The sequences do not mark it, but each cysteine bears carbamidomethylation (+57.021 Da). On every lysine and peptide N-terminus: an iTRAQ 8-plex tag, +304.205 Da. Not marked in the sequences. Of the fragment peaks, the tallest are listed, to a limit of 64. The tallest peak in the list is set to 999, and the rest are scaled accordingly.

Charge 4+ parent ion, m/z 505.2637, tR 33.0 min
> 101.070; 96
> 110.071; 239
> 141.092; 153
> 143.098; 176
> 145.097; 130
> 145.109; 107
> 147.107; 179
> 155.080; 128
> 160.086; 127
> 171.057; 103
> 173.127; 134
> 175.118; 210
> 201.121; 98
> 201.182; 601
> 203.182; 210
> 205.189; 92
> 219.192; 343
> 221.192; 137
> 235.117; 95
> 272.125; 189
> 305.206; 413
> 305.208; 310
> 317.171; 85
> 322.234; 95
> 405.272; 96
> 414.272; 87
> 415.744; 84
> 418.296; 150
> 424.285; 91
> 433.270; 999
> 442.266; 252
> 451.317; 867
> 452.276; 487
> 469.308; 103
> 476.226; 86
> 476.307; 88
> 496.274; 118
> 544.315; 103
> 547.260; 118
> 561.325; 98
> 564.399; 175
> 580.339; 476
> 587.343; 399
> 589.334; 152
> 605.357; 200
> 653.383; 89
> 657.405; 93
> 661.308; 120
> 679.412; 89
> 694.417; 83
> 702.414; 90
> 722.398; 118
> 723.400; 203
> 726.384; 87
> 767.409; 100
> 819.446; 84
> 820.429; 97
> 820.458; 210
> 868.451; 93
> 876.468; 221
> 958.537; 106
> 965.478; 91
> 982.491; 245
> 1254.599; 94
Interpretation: HFLQQATQVNAWDR
ID confidence: 90%
PTMs: only the fixed ones
Calculated mass: 2017.0437 Da
Error: -8.9 ppm
Bonds covered: 9 of 13
Measured neutral mass: 2017.026 Da
Order taken from the database: A6-V9, W12-D13
Marked peaks:
> 101.070; 96 (immonium Q)
> 110.071; 239 (immonium H)
> 141.092; 153 (?)
> 143.098; 176 (?)
> 145.097; 130 (?)
> 145.109; 107 (?)
> 147.107; 179 (?)
> 155.080; 128 (?)
> 160.086; 127 (?)
> 171.057; 103 (?)
> 173.127; 134 (?)
> 175.118; 210 (y1)
> 201.121; 98 (?)
> 201.182; 601 (?)
> 203.182; 210 (?)
> 205.189; 92 (?)
> 219.192; 343 (?)
> 221.192; 137 (?)
> 235.117; 95 (?)
> 272.125; 189 (?)
> 305.206; 413 (?)
> 305.208; 310 (?)
> 317.171; 85 (?)
> 322.234; 95 (?)
> 405.272; 96 (?)
> 414.272; 87 (a1)
> 415.744; 84 (b4 2+)
> 418.296; 150 (?)
> 424.285; 91 (?)
> 433.270; 999 (?)
> 442.266; 252 (b1)
> 451.317; 867 (?)
> 452.276; 487 (?)
> 469.308; 103 (?)
> 476.226; 86 (y3)
> 476.307; 88 (?)
> 496.274; 118 (?)
> 544.315; 103 (?)
> 547.260; 118 (y4)
> 561.325; 98 (?)
> 564.399; 175 (?)
> 580.339; 476 (?)
> 587.343; 399 (?)
> 589.334; 152 (b2)
> 605.357; 200 (?)
> 653.383; 89 (?)
> 657.405; 93 (?)
> 661.308; 120 (y5)
> 679.412; 89 (?)
> 694.417; 83 (?)
> 702.414; 90 (b3)
> 722.398; 118 (?)
> 723.400; 203 (?)
> 726.384; 87 (?)
> 767.409; 100 (?)
> 819.446; 84 (?)
> 820.429; 97 (?)
> 820.458; 210 (?)
> 868.451; 93 (?)
> 876.468; 221 (?)
> 958.537; 106 (b5)
> 965.478; 91 (?)
> 982.491; 245 (?)
> 1254.599; 94 (?)

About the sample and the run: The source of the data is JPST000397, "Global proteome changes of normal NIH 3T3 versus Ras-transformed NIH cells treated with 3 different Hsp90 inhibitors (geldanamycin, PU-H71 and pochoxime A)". Sample source (organism): Mus musculus. Sample conditions: material: cultured fibroblast cells; time: 24 h treatment; medium: DMEM with 10% fetal bovine serum; mixed in run: normal NIH-3T3 and Ras-transformed NIH-3T3 cells treated with vehicle (DMSO), geldanamycin, PU-H71 or pochoxime A. Cleaved with trypsin. Mass spectrometer: TripleTOF 5600.